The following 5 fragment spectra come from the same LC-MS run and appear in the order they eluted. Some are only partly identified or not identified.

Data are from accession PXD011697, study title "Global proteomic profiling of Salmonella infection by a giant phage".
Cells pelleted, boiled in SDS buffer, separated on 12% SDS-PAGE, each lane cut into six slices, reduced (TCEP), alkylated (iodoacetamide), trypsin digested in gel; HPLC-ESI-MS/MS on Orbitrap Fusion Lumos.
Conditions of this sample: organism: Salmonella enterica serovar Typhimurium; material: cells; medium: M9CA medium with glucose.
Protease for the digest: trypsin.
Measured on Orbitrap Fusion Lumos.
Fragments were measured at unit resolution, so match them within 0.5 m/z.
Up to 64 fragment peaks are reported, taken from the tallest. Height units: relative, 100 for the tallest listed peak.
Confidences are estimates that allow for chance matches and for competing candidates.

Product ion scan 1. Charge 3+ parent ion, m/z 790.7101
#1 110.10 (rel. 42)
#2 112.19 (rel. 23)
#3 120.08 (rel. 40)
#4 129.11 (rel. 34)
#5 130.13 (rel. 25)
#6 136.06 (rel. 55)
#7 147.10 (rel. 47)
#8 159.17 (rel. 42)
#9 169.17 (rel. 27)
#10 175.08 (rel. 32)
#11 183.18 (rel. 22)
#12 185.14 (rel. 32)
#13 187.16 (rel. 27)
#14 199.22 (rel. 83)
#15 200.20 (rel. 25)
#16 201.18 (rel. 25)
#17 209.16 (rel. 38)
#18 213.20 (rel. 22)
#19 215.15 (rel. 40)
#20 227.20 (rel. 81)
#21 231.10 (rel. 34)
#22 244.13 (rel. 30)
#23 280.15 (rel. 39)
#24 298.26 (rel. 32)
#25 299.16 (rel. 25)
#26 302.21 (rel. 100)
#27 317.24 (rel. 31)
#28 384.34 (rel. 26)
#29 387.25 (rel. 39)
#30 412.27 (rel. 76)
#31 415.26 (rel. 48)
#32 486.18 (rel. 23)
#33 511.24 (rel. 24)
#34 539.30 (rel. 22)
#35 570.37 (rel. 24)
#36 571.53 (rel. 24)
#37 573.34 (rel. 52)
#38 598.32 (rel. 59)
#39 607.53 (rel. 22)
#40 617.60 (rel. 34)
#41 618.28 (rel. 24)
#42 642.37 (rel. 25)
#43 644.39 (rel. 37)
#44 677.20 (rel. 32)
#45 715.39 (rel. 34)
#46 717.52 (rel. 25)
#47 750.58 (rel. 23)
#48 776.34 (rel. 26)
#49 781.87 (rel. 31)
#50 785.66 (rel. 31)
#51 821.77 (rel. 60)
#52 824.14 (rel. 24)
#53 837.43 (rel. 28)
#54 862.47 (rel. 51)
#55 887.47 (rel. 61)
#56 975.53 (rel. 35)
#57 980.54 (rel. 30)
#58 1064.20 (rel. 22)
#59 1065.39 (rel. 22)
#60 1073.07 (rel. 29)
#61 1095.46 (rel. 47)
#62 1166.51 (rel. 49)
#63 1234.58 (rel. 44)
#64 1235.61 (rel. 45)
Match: [Delta:H(2)C(2)]-LSANWMAAAGHPGEDAGLYDAVK
Estimated confidence: high, 90%
Competing matches: none
Mods: an acetaldehyde adduct on the N-terminus
Mass error: -1.1 ppm
Bond coverage: 8 of 22
Residues the ladder does not order: L1-S2, A3-N4, A9-H11, P12-D20, A21-V22
Peak labels:
#1 110.10 (rel. 42) = Imm-H
#2 112.19 (rel. 23) = a(1)
#3 120.08 (rel. 40) = ?
#4 129.11 (rel. 34) = y(1)-H2O
#5 130.13 (rel. 25) = ?
#6 136.06 (rel. 55) = Imm-Y
#7 147.10 (rel. 47) = y(1)
#8 159.17 (rel. 42) = Imm-W
#9 169.17 (rel. 27) = ?
#10 175.08 (rel. 32) = ?
#11 183.18 (rel. 22) = ?
#12 185.14 (rel. 32) = ?
#13 187.16 (rel. 27) = ?
#14 199.22 (rel. 83) = a(2)
#15 200.20 (rel. 25) = ?
#16 201.18 (rel. 25) = ?
#17 209.16 (rel. 38) = b(2)-H2O
#18 213.20 (rel. 22) = ?
#19 215.15 (rel. 40) = ?
#20 227.20 (rel. 81) = b(2)
#21 231.10 (rel. 34) = ?
#22 244.13 (rel. 30) = ?
#23 280.15 (rel. 39) = b(3)-H2O
#24 298.26 (rel. 32) = b(3) or y(5)++
#25 299.16 (rel. 25) = ?
#26 302.21 (rel. 100) = ?
#27 317.24 (rel. 31) = y(3)
#28 384.34 (rel. 26) = a(4)
#29 387.25 (rel. 39) = ?
#30 412.27 (rel. 76) = b(4)
#31 415.26 (rel. 48) = ?
#32 486.18 (rel. 23) = ?
#33 511.24 (rel. 24) = ?
#34 539.30 (rel. 22) = ?
#35 570.37 (rel. 24) = a(5)
#36 571.53 (rel. 24) = ?
#37 573.34 (rel. 52) = ?
#38 598.32 (rel. 59) = b(5)
#39 607.53 (rel. 22) = ?
#40 617.60 (rel. 34) = ?
#41 618.28 (rel. 24) = y(12)++
#42 642.37 (rel. 25) = ?
#43 644.39 (rel. 37) = ?
#44 677.20 (rel. 32) = ?
#45 715.39 (rel. 34) = ?
#46 717.52 (rel. 25) = ?
#47 750.58 (rel. 23) = y(15)++
#48 776.34 (rel. 26) = ?
#49 781.87 (rel. 31) = ?
#50 785.66 (rel. 31) = ?
#51 821.77 (rel. 60) = y(17)++
#52 824.14 (rel. 24) = ?
#53 837.43 (rel. 28) = ?
#54 862.47 (rel. 51) = ?
#55 887.47 (rel. 61) = ?
#56 975.53 (rel. 35) = ?
#57 980.54 (rel. 30) = ?
#58 1064.20 (rel. 22) = ?
#59 1065.39 (rel. 22) = ?
#60 1073.07 (rel. 29) = ?
#61 1095.46 (rel. 47) = ?
#62 1166.51 (rel. 49) = ?
#63 1234.58 (rel. 44) = y(12)
#64 1235.61 (rel. 45) = ?

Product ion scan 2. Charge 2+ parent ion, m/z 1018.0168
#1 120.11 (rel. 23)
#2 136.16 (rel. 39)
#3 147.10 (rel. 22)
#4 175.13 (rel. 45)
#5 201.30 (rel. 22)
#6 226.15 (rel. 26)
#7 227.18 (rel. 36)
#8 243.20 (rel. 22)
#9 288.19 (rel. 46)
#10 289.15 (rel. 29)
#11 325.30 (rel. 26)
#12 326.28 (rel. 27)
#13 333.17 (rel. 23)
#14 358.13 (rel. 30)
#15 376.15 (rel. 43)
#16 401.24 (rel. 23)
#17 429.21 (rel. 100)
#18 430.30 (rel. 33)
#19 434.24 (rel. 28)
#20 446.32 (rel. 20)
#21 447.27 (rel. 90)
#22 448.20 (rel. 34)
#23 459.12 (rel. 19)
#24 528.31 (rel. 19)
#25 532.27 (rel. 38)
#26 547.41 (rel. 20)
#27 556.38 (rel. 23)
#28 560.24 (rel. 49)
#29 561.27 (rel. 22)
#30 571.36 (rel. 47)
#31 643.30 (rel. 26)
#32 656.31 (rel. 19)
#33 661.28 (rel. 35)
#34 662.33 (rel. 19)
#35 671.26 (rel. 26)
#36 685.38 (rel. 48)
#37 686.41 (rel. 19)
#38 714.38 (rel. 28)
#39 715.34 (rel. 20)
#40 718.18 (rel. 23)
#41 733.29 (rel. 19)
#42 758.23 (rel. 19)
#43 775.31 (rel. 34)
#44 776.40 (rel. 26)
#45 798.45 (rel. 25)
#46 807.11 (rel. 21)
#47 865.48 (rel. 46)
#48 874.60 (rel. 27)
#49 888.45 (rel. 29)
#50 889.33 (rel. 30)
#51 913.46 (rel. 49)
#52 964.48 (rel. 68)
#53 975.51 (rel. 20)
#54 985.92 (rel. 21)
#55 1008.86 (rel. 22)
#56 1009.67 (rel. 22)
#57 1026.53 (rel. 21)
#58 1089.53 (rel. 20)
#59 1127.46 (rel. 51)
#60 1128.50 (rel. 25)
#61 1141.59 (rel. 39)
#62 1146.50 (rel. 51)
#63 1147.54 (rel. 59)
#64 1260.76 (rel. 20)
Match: [Formyl]-FNSAITNLGNTVNNLTSAR
Estimated confidence: moderate, 80%
Competing matches: FNS[Formyl]AITNLGNTVNNLTSAR - very low, 5%
These differ only in where the modification sits.
Peak labels (top candidate):
#1 120.11 (rel. 23) = Imm-F
#2 136.16 (rel. 39) = ?
#3 147.10 (rel. 22) = ?
#4 175.13 (rel. 45) = y(1)
#5 201.30 (rel. 22) = ?
#6 226.15 (rel. 26) = ?
#7 227.18 (rel. 36) = ?
#8 243.20 (rel. 22) = ?
#9 288.19 (rel. 46) = ?
#10 289.15 (rel. 29) = ?
#11 325.30 (rel. 26) = ?
#12 326.28 (rel. 27) = ?
#13 333.17 (rel. 23) = y(3)
#14 358.13 (rel. 30) = ?
#15 376.15 (rel. 43) = ?
#16 401.24 (rel. 23) = ?
#17 429.21 (rel. 100) = ?
#18 430.30 (rel. 33) = ?
#19 434.24 (rel. 28) = y(4)
#20 446.32 (rel. 20) = ?
#21 447.27 (rel. 90) = ?
#22 448.20 (rel. 34) = ?
#23 459.12 (rel. 19) = ?
#24 528.31 (rel. 19) = ?
#25 532.27 (rel. 38) = ?
#26 547.41 (rel. 20) = ?
#27 556.38 (rel. 23) = ?
#28 560.24 (rel. 49) = ?
#29 561.27 (rel. 22) = ?
#30 571.36 (rel. 47) = ?
#31 643.30 (rel. 26) = y(6)-H2O
#32 656.31 (rel. 19) = ?
#33 661.28 (rel. 35) = y(6)
#34 662.33 (rel. 19) = ?
#35 671.26 (rel. 26) = ?
#36 685.38 (rel. 48) = ?
#37 686.41 (rel. 19) = ?
#38 714.38 (rel. 28) = ?
#39 715.34 (rel. 20) = ?
#40 718.18 (rel. 23) = ?
#41 733.29 (rel. 19) = ?
#42 758.23 (rel. 19) = b(7)-H2O or y(7)-NH3
#43 775.31 (rel. 34) = y(7)
#44 776.40 (rel. 26) = ?
#45 798.45 (rel. 25) = ?
#46 807.11 (rel. 21) = ?
#47 865.48 (rel. 46) = ?
#48 874.60 (rel. 27) = ?
#49 888.45 (rel. 29) = ?
#50 889.33 (rel. 30) = b(8)
#51 913.46 (rel. 49) = ?
#52 964.48 (rel. 68) = ?
#53 975.51 (rel. 20) = y(9)
#54 985.92 (rel. 21) = ?
#55 1008.86 (rel. 22) = p-H2O++
#56 1009.67 (rel. 22) = ?
#57 1026.53 (rel. 21) = ?
#58 1089.53 (rel. 20) = y(10)
#59 1127.46 (rel. 51) = ?
#60 1128.50 (rel. 25) = ?
#61 1141.59 (rel. 39) = ?
#62 1146.50 (rel. 51) = y(11)
#63 1147.54 (rel. 59) = ?
#64 1260.76 (rel. 20) = ?

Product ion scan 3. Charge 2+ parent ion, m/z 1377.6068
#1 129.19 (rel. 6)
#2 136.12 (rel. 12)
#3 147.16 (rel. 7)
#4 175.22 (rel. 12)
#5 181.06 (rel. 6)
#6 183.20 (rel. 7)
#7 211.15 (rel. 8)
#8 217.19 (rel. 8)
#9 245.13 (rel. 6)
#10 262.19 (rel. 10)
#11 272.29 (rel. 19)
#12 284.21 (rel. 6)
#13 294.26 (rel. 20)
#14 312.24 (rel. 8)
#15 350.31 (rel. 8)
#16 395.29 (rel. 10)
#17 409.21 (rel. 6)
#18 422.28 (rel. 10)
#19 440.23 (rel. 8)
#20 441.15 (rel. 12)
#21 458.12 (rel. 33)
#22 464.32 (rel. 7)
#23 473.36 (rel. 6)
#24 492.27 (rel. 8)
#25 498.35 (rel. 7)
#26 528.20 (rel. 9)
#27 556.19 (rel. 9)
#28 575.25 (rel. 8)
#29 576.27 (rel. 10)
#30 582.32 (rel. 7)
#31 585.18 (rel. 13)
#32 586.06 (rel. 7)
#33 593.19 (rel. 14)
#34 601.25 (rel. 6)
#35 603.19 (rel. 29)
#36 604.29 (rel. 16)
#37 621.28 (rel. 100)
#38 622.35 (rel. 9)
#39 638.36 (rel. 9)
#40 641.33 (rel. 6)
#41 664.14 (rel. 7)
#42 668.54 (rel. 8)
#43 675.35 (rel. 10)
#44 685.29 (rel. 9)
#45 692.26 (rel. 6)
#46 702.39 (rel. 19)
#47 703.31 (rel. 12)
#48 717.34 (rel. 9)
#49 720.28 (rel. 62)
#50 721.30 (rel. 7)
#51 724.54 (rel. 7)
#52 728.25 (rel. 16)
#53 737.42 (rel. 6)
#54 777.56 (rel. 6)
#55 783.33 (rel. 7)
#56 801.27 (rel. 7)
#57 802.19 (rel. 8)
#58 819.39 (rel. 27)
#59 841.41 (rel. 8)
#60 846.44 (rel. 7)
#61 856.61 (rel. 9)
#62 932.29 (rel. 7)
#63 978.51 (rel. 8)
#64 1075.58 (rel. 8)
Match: [Acetyl]-EGDNYVVLSDILGDEDHLGDM[Oxidation]DFK
Estimated confidence: high, 85%
Competing matches: none
Mods: acetylation on the N-terminus and oxidation on M21
Mass error: -0.9 ppm
Bond coverage: 12 of 23
Residues the ladder does not order: E1-N4, S9-D16, G19-D20
Peak labels:
#1 129.19 (rel. 6) = y(1)-H2O
#2 136.12 (rel. 12) = Imm-Y
#3 147.16 (rel. 7) = y(1)
#4 175.22 (rel. 12) = ?
#5 181.06 (rel. 6) = ?
#6 183.20 (rel. 7) = ?
#7 211.15 (rel. 8) = b(2)-H2O
#8 217.19 (rel. 8) = ?
#9 245.13 (rel. 6) = ?
#10 262.19 (rel. 10) = ?
#11 272.29 (rel. 19) = ?
#12 284.21 (rel. 6) = ?
#13 294.26 (rel. 20) = y(2)
#14 312.24 (rel. 8) = ?
#15 350.31 (rel. 8) = ?
#16 395.29 (rel. 10) = ?
#17 409.21 (rel. 6) = y(3)
#18 422.28 (rel. 10) = ?
#19 440.23 (rel. 8) = b(4)-H2O
#20 441.15 (rel. 12) = b(4)-NH3
#21 458.12 (rel. 33) = b(4)
#22 464.32 (rel. 7) = ?
#23 473.36 (rel. 6) = ?
#24 492.27 (rel. 8) = ?
#25 498.35 (rel. 7) = ?
#26 528.20 (rel. 9) = ?
#27 556.19 (rel. 9) = y(4)
#28 575.25 (rel. 8) = ?
#29 576.27 (rel. 10) = ?
#30 582.32 (rel. 7) = ?
#31 585.18 (rel. 13) = ?
#32 586.06 (rel. 7) = ?
#33 593.19 (rel. 14) = a(5)
#34 601.25 (rel. 6) = ?
#35 603.19 (rel. 29) = b(5)-H2O
#36 604.29 (rel. 16) = ?
#37 621.28 (rel. 100) = b(5)
#38 622.35 (rel. 9) = b(5) 13C
#39 638.36 (rel. 9) = ?
#40 641.33 (rel. 6) = ?
#41 664.14 (rel. 7) = ?
#42 668.54 (rel. 8) = ?
#43 675.35 (rel. 10) = ?
#44 685.29 (rel. 9) = ?
#45 692.26 (rel. 6) = a(6)
#46 702.39 (rel. 19) = b(6)-H2O
#47 703.31 (rel. 12) = ?
#48 717.34 (rel. 9) = ?
#49 720.28 (rel. 62) = b(6)
#50 721.30 (rel. 7) = b(6) 13C
#51 724.54 (rel. 7) = ?
#52 728.25 (rel. 16) = y(6)
#53 737.42 (rel. 6) = ?
#54 777.56 (rel. 6) = ?
#55 783.33 (rel. 7) = ?
#56 801.27 (rel. 7) = b(7)-H2O
#57 802.19 (rel. 8) = ?
#58 819.39 (rel. 27) = b(7)
#59 841.41 (rel. 8) = y(7)
#60 846.44 (rel. 7) = ?
#61 856.61 (rel. 9) = ?
#62 932.29 (rel. 7) = b(8)
#63 978.51 (rel. 8) = y(8)
#64 1075.58 (rel. 8) = ?

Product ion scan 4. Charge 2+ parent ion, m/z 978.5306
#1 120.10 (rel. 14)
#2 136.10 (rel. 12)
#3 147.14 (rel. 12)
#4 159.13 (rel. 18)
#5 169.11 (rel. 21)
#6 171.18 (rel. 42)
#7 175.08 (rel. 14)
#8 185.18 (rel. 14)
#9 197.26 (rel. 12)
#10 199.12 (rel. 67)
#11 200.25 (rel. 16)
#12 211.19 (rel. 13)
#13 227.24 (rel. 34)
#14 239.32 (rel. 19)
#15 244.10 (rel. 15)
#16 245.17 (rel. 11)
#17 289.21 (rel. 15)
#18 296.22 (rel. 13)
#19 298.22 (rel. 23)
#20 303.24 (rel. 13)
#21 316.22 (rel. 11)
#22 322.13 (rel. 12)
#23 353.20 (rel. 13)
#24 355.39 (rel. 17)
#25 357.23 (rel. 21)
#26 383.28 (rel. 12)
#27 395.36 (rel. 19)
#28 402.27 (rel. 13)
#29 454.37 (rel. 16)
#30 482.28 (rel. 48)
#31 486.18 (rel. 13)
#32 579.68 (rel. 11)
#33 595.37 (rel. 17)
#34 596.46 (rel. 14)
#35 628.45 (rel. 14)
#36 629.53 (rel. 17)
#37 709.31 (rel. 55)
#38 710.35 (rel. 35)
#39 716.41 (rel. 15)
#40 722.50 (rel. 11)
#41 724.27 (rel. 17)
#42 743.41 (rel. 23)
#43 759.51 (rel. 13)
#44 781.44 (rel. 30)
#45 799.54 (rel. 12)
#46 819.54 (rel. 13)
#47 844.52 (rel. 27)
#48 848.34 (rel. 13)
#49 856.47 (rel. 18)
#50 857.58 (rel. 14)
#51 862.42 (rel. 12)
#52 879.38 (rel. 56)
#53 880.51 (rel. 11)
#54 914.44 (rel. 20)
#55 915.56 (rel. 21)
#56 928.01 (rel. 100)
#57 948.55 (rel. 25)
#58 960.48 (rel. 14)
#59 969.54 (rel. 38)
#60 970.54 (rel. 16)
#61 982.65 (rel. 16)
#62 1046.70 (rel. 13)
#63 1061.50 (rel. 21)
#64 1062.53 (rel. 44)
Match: [Delta:H(2)C(2)]-IVNELEGIFAGAGWNVIK
Estimated confidence: high, 90%
Competing matches: none
Mods: an acetaldehyde adduct on the N-terminus
Mass error: -2.6 ppm
Bond coverage: 11 of 17
Residues the ladder does not order: I1-V2, G11-A12, G13-I17
Peak labels:
#1 120.10 (rel. 14) = Imm-F
#2 136.10 (rel. 12) = ?
#3 147.14 (rel. 12) = y(1)
#4 159.13 (rel. 18) = Imm-W
#5 169.11 (rel. 21) = ?
#6 171.18 (rel. 42) = ?
#7 175.08 (rel. 14) = ?
#8 185.18 (rel. 14) = ?
#9 197.26 (rel. 12) = ?
#10 199.12 (rel. 67) = ?
#11 200.25 (rel. 16) = ?
#12 211.19 (rel. 13) = a(2)
#13 227.24 (rel. 34) = ?
#14 239.32 (rel. 19) = b(2)
#15 244.10 (rel. 15) = ?
#16 245.17 (rel. 11) = ?
#17 289.21 (rel. 15) = ?
#18 296.22 (rel. 13) = ?
#19 298.22 (rel. 23) = ?
#20 303.24 (rel. 13) = ?
#21 316.22 (rel. 11) = ?
#22 322.13 (rel. 12) = ?
#23 353.20 (rel. 13) = b(3)
#24 355.39 (rel. 17) = ?
#25 357.23 (rel. 21) = ?
#26 383.28 (rel. 12) = ?
#27 395.36 (rel. 19) = ?
#28 402.27 (rel. 13) = ?
#29 454.37 (rel. 16) = a(4)
#30 482.28 (rel. 48) = b(4)
#31 486.18 (rel. 13) = ?
#32 579.68 (rel. 11) = ?
#33 595.37 (rel. 17) = b(5)
#34 596.46 (rel. 14) = ?
#35 628.45 (rel. 14) = ?
#36 629.53 (rel. 17) = ?
#37 709.31 (rel. 55) = ?
#38 710.35 (rel. 35) = ?
#39 716.41 (rel. 15) = y(6)
#40 722.50 (rel. 11) = ?
#41 724.27 (rel. 17) = b(6)
#42 743.41 (rel. 23) = ?
#43 759.51 (rel. 13) = ?
#44 781.44 (rel. 30) = b(7)
#45 799.54 (rel. 12) = ?
#46 819.54 (rel. 13) = ?
#47 844.52 (rel. 27) = y(8)
#48 848.34 (rel. 13) = ?
#49 856.47 (rel. 18) = ?
#50 857.58 (rel. 14) = ?
#51 862.42 (rel. 12) = ?
#52 879.38 (rel. 56) = ?
#53 880.51 (rel. 11) = ?
#54 914.44 (rel. 20) = ?
#55 915.56 (rel. 21) = y(9)
#56 928.01 (rel. 100) = ?
#57 948.55 (rel. 25) = ?
#58 960.48 (rel. 14) = ?
#59 969.54 (rel. 38) = p-H2O++
#60 970.54 (rel. 16) = ?
#61 982.65 (rel. 16) = ?
#62 1046.70 (rel. 13) = ?
#63 1061.50 (rel. 21) = ?
#64 1062.53 (rel. 44) = y(10)

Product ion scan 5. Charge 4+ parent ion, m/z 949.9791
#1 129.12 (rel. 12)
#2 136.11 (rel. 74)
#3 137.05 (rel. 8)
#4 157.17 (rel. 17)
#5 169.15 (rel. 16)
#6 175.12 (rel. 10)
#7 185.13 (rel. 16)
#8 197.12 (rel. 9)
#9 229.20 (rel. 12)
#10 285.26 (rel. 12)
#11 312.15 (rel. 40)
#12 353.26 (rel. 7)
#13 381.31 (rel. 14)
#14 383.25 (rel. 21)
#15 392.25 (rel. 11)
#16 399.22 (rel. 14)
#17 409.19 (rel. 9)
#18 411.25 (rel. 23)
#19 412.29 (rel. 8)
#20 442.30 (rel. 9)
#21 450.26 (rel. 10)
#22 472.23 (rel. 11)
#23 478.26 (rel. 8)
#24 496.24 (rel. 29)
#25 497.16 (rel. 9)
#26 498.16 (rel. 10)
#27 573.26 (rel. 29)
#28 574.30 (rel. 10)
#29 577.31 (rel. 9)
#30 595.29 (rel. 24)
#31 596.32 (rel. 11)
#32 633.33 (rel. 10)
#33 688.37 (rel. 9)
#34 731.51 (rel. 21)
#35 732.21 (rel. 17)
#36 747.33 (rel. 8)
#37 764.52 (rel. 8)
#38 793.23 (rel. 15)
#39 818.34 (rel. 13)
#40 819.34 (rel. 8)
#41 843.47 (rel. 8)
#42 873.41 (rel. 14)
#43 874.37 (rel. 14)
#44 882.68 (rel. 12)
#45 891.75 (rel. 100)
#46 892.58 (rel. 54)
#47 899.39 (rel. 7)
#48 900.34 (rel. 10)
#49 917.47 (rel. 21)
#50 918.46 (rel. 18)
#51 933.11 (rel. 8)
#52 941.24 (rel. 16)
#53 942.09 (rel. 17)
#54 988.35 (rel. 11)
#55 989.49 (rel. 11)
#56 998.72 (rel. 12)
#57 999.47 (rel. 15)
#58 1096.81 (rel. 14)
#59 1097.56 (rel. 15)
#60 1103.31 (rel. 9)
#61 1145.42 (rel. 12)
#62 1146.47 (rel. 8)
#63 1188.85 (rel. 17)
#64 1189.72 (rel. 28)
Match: GVQAM[Dioxidation]LDAVIDYLPSPVDVPAINGILDDGKDTPAER
Estimated confidence: high, 85%
Competing matches: none
Mods: dioxidation on M5
Mass error: -0.1 ppm
Bond coverage: 18 of 35
Residues the ladder does not order: G1-V2, A4-D7, I10-D11, Y12-L13, P14-S15, P16-V17, P20-L26, G29-K30, P33-E35
Peak labels:
#1 129.12 (rel. 12) = a(2)
#2 136.11 (rel. 74) = Imm-Y
#3 137.05 (rel. 8) = ?
#4 157.17 (rel. 17) = b(2)
#5 169.15 (rel. 16) = ?
#6 175.12 (rel. 10) = y(1)
#7 185.13 (rel. 16) = ?
#8 197.12 (rel. 9) = ?
#9 229.20 (rel. 12) = ?
#10 285.26 (rel. 12) = b(3)
#11 312.15 (rel. 40) = ?
#12 353.26 (rel. 7) = ?
#13 381.31 (rel. 14) = ?
#14 383.25 (rel. 21) = ?
#15 392.25 (rel. 11) = ?
#16 399.22 (rel. 14) = ?
#17 409.19 (rel. 9) = ?
#18 411.25 (rel. 23) = ?
#19 412.29 (rel. 8) = ?
#20 442.30 (rel. 9) = ?
#21 450.26 (rel. 10) = ?
#22 472.23 (rel. 11) = y(4)
#23 478.26 (rel. 8) = ?
#24 496.24 (rel. 29) = ?
#25 497.16 (rel. 9) = ?
#26 498.16 (rel. 10) = ?
#27 573.26 (rel. 29) = y(5)
#28 574.30 (rel. 10) = y(5) 13C
#29 577.31 (rel. 9) = ?
#30 595.29 (rel. 24) = ?
#31 596.32 (rel. 11) = ?
#32 633.33 (rel. 10) = ?
#33 688.37 (rel. 9) = y(6)
#34 731.51 (rel. 21) = y(21)+++
#35 732.21 (rel. 17) = ?
#36 747.33 (rel. 8) = b(7)
#37 764.52 (rel. 8) = ?
#38 793.23 (rel. 15) = ?
#39 818.34 (rel. 13) = b(8)
#40 819.34 (rel. 8) = b(8) 13C
#41 843.47 (rel. 8) = ?
#42 873.41 (rel. 14) = y(8)
#43 874.37 (rel. 14) = ?
#44 882.68 (rel. 12) = ?
#45 891.75 (rel. 100) = y(17)++
#46 892.58 (rel. 54) = ?
#47 899.39 (rel. 7) = b(9)-H2O
#48 900.34 (rel. 10) = b(9)-NH3
#49 917.47 (rel. 21) = b(9)
#50 918.46 (rel. 18) = ?
#51 933.11 (rel. 8) = ?
#52 941.24 (rel. 16) = y(18)++
#53 942.09 (rel. 17) = ?
#54 988.35 (rel. 11) = y(9)
#55 989.49 (rel. 11) = ?
#56 998.72 (rel. 12) = y(19)++
#57 999.47 (rel. 15) = b(19)-H2O++
#58 1096.81 (rel. 14) = y(21)++
#59 1097.56 (rel. 15) = ?
#60 1103.31 (rel. 9) = y(10)
#61 1145.42 (rel. 12) = b(11)
#62 1146.47 (rel. 8) = b(11) 13C
#63 1188.85 (rel. 17) = y(23)++
#64 1189.72 (rel. 28) = ?